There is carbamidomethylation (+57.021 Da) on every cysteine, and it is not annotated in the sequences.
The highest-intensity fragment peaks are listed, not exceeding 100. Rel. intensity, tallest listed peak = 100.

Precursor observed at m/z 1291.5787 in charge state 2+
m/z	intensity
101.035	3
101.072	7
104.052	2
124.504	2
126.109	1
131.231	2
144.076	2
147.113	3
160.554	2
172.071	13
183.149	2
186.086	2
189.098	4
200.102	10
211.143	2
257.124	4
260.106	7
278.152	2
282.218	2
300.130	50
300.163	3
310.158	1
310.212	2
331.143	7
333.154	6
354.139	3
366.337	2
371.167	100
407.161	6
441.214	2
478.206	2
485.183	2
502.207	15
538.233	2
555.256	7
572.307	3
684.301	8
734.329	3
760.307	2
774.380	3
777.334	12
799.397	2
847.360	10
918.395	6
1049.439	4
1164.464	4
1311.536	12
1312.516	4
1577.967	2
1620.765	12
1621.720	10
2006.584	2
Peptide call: [+43.0058]-GAQAMQFGQPLVFDMAYENYMK
Conf.: high, 90%
Alternatives: n/a
Formula: C115H168N28O34S3
Precursor mass error: -0.4 ppm
Matched intensity: 82%
Cleavages seen: 16 of 21
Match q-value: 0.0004
Taxon: Homo sapiens
Measured neutral mass: 2581.143 Da
Residues the ladder does not order: Q6-F7, G8-V12
Labelled peaks: [(147.113, "y1"), (278.152, "y2"), (441.214, "y3"), (555.256, "y4"), (684.301, "y5"), (847.360, "y6"), (918.395, "y7"), (1049.439, "y8"), (1164.464, "y9"), (1311.536, "y10"), (101.035, "b1"), (172.071, "b2"), (300.130, "b3"), (371.167, "b4"), (502.207, "b5"), (777.334, "b7"), (538.233, "y4-NH3"), (354.139, "b4-NH3"), (485.183, "b5-NH3"), (760.307, "b7-NH3"), (144.076, "a2"), (183.149, "int(PL-CO)"), (186.086, "int(GQ)"), (200.102, "int(AQ)"), (211.143, "int(PL)"), (260.106, "int(MQ)"), (310.212, "int(PLV)"), (331.143, "int(QAM)"), (333.154, "int(QFG)"), (572.307, "int(PLVFD)"), (101.072, "immonium Q"), (104.052, "immonium M")]

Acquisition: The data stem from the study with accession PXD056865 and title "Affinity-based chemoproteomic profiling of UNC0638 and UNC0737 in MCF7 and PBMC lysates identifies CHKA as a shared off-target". The analysed material came from Homo sapiens. Peptides were produced with trypsin as the protease. Instrument for these spectra: Q Exactive. Where isotope peaks gave a fragment's charge, it was converted to its singly charged m/z.